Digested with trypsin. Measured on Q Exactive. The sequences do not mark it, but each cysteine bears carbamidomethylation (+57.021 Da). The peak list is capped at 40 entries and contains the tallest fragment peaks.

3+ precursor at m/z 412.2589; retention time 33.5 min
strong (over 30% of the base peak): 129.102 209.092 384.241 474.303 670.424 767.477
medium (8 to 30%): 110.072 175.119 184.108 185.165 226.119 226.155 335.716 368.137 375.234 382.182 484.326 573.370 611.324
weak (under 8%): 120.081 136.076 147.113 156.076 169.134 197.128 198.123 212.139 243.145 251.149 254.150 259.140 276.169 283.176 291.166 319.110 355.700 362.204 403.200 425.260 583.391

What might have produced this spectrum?
NKPKPPVVVTR
Probability: 99%
Not ruled out: n/a

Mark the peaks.
mz,ion
175.119,y1
276.169,y2
375.234,y3
474.303,y4
573.370,y5
670.424,y6
335.716,y6^2
767.477,y7
384.241,y7^2
243.145,b2
283.176,b5^2
259.140,y2-17
226.119,b2-17
169.134,internal PV-28
197.128,internal PV
226.155,internal KP

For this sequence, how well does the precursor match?
We calculate m/z 412.2592, so the error is -0.7 ppm.

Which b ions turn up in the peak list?
b2 and b5.